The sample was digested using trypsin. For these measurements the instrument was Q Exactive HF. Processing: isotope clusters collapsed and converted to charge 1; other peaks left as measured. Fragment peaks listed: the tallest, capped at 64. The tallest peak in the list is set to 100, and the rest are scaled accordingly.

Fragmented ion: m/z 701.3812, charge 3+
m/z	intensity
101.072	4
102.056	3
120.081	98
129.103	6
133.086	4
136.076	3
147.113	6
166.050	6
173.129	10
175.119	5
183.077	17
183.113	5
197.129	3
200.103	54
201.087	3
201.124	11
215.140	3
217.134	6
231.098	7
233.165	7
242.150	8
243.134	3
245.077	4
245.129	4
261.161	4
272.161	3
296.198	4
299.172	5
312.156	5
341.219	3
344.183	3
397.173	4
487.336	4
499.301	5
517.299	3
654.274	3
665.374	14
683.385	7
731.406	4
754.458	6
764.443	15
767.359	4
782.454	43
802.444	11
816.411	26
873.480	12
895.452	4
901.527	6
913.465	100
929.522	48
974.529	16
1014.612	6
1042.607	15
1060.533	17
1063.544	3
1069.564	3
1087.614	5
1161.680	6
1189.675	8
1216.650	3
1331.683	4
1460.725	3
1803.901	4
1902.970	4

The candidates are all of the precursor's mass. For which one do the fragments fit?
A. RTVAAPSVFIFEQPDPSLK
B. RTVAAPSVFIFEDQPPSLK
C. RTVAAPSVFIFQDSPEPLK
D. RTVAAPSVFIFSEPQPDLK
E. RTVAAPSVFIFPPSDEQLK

Candidate E. Match counts for b and y ions: 9 for A, 9 for B, 9 for C, 9 for D and 11 for E.

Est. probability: 99%
Annotated peaks:
* 101.072 = immonium Q
* 102.056 = immonium E
* 120.081 = immonium F
* 129.103 = y1-H2O
* 147.113 = y1
* 173.129 = internal TV-CO
* 183.113 = internal TV-H2O
* 201.124 = internal TV
* 217.134 = internal FP-CO
* 233.165 = internal FI-CO
* 242.150 = internal QL
* 245.077 = internal DE
* 245.129 = internal FP
* 261.161 = internal FI
* 272.161 = internal TVA
* 397.173 = internal PPSD
* 499.301 = b5
* 517.299 = y4
* 654.274 = internal PPSDEQ
* 665.374 = b7-H2O
* 683.385 = b7
* 754.458 = a8
* 764.443 = b8-H2O
* 782.454 = b8
* 816.411 = y7
* 895.452 = y8-H2O
* 901.527 = a9
* 913.465 = y8
* 929.522 = b9
* 1014.612 = a10
* 1042.607 = b10
* 1060.533 = y9
* 1161.680 = a11
* 1189.675 = b11